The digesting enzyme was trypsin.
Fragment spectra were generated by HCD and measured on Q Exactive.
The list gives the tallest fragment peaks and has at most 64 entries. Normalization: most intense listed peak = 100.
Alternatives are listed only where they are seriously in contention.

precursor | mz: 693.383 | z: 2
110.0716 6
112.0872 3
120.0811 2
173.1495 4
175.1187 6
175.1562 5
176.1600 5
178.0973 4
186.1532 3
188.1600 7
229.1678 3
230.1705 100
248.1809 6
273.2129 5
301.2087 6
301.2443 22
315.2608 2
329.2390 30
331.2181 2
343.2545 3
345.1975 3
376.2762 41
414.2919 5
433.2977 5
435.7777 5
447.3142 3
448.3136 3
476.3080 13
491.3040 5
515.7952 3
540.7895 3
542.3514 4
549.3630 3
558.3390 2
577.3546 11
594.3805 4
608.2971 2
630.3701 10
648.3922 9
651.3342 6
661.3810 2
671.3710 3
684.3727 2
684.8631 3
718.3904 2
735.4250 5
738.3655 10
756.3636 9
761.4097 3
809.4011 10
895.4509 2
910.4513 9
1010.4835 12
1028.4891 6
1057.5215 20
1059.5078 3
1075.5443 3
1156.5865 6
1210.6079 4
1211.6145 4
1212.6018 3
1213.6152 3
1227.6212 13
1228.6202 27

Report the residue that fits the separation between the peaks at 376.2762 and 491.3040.
Spacing 115.0278 -> aspartate (D), residue mass 115.0269.

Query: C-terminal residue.
Residue: lysine (K).

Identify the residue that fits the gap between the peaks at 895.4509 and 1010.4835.
The distance between the peaks is 115.0326, which fits the residue mass of aspartate (D), 115.0269.

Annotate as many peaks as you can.
imm F 120.08
intact tag 230.17
a1 301.24
b1 329.24
y1 376.28
a2 448.31
b2 476.31
y2 491.30
a3 549.36
b3 577.35
b4 648.39
y3 651.33
precursor-H2O(2+) 684.37
precursor-NH3(2+) 684.86
b5 735.43
y4 738.37
y5 809.40
b6 895.45
y6 910.45
b7 1010.48
y7 1057.52

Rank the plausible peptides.
[+229.1629]-VFTASC[+57.0215]DK[+229.1629], probability 90%

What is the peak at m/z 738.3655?
m/z 738.3655 is y4: the last 4 residues (SCDK), charge 1+.

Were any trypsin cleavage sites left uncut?
No, none.

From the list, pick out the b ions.
b1, b2, b3, b4, b5, b6 and b7.